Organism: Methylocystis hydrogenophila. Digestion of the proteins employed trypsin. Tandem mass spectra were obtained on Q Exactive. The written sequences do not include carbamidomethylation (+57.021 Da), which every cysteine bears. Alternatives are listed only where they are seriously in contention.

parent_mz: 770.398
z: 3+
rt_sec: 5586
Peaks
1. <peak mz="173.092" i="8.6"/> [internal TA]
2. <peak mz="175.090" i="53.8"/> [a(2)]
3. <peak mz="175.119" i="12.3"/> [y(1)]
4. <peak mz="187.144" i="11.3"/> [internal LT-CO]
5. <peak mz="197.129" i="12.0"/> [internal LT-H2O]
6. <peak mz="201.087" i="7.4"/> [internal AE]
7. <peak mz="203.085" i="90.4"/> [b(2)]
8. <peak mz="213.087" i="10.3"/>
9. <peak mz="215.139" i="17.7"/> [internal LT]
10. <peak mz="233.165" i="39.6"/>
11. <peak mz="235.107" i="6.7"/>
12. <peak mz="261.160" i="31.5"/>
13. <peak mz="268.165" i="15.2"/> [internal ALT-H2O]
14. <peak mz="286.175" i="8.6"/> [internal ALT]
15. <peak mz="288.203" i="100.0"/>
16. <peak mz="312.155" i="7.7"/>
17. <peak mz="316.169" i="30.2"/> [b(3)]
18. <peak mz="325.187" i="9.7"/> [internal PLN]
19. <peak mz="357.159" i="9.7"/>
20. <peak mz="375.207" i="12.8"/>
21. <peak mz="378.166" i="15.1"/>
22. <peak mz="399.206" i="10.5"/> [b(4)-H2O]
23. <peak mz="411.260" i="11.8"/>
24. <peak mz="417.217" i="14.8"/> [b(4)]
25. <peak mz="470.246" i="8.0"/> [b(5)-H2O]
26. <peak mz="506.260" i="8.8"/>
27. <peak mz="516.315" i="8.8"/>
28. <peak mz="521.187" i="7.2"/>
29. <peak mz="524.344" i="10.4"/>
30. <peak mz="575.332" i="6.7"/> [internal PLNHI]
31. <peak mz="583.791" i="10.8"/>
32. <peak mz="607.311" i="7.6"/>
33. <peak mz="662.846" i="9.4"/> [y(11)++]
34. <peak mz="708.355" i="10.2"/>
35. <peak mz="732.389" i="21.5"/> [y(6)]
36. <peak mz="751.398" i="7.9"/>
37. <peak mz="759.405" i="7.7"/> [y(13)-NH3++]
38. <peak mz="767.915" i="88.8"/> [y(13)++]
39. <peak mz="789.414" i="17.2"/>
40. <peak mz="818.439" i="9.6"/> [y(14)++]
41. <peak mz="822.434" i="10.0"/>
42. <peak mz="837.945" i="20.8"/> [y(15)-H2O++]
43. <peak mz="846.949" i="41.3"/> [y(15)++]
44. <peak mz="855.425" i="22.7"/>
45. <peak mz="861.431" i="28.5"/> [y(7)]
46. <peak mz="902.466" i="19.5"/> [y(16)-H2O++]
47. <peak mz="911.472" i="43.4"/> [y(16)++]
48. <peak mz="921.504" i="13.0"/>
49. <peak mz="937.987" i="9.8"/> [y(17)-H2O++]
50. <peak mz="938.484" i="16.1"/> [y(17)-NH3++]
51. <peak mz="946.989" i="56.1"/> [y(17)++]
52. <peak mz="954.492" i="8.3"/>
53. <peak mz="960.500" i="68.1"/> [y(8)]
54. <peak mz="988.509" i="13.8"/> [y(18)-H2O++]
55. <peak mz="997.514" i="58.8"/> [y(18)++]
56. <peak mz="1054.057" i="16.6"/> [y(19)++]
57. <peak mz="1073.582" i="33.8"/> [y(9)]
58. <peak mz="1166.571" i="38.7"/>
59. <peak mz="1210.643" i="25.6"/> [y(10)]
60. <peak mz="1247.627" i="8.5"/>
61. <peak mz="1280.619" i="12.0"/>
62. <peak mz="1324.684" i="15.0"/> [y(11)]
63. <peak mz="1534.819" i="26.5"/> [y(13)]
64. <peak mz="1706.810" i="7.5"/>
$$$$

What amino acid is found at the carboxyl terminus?
Arginine, R.

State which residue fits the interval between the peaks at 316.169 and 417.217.
Delta = 101.048; match: threonine (T) (residue mass 101.048).

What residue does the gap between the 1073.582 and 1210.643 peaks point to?
For a gap of 137.061, the match is histidine (H), with residue mass 137.059.

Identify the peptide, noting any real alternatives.
MALTAEGTPLNHIVETEIDVR - 99%

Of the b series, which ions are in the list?
b2, b3 and b4.